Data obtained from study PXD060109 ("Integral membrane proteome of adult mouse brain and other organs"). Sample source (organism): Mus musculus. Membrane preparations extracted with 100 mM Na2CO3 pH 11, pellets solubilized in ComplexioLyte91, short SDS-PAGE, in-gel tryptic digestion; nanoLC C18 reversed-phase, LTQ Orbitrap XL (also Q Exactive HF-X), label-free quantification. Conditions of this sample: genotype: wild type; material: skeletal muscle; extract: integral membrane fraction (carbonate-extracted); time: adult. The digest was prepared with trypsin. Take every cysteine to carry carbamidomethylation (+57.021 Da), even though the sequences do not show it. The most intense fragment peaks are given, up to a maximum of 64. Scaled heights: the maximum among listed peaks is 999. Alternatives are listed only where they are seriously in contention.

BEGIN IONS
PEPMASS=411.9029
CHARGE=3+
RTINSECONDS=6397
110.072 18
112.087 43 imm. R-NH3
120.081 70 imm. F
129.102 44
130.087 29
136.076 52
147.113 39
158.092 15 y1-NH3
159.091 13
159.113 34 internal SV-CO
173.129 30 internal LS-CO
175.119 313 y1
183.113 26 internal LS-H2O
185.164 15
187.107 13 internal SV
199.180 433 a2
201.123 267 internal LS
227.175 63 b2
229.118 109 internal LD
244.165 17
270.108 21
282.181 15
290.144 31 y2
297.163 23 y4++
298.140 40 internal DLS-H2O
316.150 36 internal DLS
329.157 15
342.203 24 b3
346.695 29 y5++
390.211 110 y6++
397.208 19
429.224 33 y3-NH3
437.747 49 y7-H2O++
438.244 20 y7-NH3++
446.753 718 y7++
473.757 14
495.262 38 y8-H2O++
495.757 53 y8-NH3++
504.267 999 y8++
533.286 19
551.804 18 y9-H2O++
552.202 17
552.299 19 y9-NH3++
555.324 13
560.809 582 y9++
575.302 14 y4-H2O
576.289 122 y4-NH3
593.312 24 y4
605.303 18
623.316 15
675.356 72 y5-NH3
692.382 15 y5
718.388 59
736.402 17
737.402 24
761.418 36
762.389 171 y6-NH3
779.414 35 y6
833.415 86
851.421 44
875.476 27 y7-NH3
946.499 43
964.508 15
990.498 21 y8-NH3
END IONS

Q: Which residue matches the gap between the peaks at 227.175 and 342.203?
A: The spacing comes out at 115.028. That corresponds to aspartate (D), residue mass 115.027.

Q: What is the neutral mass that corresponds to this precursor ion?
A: Mass (neutral) 1232.687 Da, computed as (m/z − 1.00728) × 3.

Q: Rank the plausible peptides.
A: LLDLSVFRDR (99%)

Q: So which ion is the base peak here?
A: m/z 504.267 is due to y8++, that is, the last 8 residues (DLSVFRDR), charge 2+.

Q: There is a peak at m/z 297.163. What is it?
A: m/z 297.163 is identified as y4++, representing the last 4 residues (FRDR), charge 2+.

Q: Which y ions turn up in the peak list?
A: y1, y2, y4, y5, y6, y7, y8 and y9.

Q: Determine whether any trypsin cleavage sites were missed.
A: 1, on the C-terminal side of R8.